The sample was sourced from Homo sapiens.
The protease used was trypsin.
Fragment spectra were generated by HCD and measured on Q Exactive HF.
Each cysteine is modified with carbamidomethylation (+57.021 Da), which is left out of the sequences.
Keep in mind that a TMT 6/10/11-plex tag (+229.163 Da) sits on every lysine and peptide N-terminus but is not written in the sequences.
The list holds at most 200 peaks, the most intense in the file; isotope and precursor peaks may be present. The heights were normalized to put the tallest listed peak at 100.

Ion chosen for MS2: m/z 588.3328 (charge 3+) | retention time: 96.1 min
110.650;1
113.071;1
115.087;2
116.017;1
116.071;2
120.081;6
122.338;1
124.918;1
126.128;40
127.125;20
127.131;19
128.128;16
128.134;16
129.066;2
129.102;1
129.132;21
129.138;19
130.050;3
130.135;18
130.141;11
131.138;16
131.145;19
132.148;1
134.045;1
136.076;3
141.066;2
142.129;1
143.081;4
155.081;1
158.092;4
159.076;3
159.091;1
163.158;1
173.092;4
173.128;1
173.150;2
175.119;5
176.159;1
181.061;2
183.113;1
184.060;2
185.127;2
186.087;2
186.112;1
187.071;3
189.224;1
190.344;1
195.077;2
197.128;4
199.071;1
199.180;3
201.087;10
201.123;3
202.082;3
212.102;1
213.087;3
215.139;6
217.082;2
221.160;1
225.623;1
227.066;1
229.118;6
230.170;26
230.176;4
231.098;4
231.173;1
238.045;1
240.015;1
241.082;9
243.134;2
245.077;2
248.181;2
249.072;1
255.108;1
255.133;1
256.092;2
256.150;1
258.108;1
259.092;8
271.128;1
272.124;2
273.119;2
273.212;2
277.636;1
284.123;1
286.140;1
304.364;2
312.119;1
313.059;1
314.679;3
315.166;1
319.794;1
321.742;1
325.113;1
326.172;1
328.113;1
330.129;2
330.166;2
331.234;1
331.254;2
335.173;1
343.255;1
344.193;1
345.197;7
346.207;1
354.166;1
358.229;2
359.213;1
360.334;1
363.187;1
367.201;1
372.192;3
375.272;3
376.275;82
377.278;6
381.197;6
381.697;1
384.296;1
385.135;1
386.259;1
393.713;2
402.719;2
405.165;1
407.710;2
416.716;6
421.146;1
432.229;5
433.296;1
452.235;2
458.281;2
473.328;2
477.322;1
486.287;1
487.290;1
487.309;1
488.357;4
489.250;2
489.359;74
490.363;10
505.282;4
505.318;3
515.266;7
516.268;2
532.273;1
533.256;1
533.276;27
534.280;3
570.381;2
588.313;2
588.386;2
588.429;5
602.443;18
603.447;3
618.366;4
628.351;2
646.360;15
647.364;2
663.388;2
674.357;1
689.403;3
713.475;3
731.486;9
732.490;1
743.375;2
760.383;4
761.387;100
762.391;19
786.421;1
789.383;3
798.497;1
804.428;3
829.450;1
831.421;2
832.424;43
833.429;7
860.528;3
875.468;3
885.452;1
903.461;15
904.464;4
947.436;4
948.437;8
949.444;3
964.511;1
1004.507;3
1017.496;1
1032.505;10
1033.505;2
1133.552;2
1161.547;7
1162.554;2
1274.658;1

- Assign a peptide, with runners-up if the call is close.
  1) DSTLDAAEEIIK (confidence 0.99)

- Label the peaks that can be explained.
  115.09 AA-CO internal | 126.13 reporter ion | 127.13 reporter ion | 127.13 reporter ion | 128.13 reporter ion | 128.13 reporter ion | 129.13 reporter ion | 129.14 reporter ion | 130.14 reporter ion | 130.14 reporter ion | 131.14 reporter ion | 131.15 reporter ion | 132.15 reporter ion iso1 | 143.08 AA internal | 159.08 DA-CO internal | 173.09 AE-CO internal | 187.07 DA internal | 197.13 TL-H2O internal | 201.09 AE internal | 201.12 LD-CO internal | 215.14 TL internal | 229.12 LD internal | 230.17 cleaved tag | 231.10 EE-CO internal | 231.17 cleaved tag iso1 | 241.08 EE-H2O internal | 243.13 EI internal | 258.11 DAA internal | 259.09 EE internal | 272.12 AAE internal | 312.12 AEE-H2O internal | 330.13 AEE internal | 330.17 TLD internal | 345.20 b1 | 376.28 y1 | 377.28 y1 iso1 | 432.23 b2 | 489.36 y2 | 490.36 y2 iso1 | 505.28 a3 | 515.27 b3-H2O | 516.27 b3-H2O iso1 | 533.28 b3 | 534.28 b3 iso1 | 602.44 y3 | 603.45 y3 iso1 | 618.37 a4 | 628.35 b4-H2O | 646.36 b4 | 647.36 b4 iso1 | 713.48 y4-H2O | 731.49 y4 | 732.49 y4 iso1 | 743.38 b5-H2O | 761.39 b5 | 762.39 b5 iso1 | 804.43 a6 | 832.42 b6 | 833.43 b6 iso1 | 860.53 y5 | 875.47 a7 | 885.45 b7-H2O | 903.46 b7 | 904.46 b7 iso1 | 1004.51 a8 | 1032.51 b8 | 1033.51 b8 iso1 | 1133.55 a9 | 1161.55 b9 | 1162.55 b9 iso1

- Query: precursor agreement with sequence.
  A theoretical m/z of 588.3328 puts the error at 0.0 ppm.

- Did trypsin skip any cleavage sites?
  No.

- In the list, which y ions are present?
  y1, y2, y3, y4 and y5.

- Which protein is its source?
  Kynurenine--oxoglutarate transaminase 3 (KYAT3, Q6YP21), residues 436 to 447.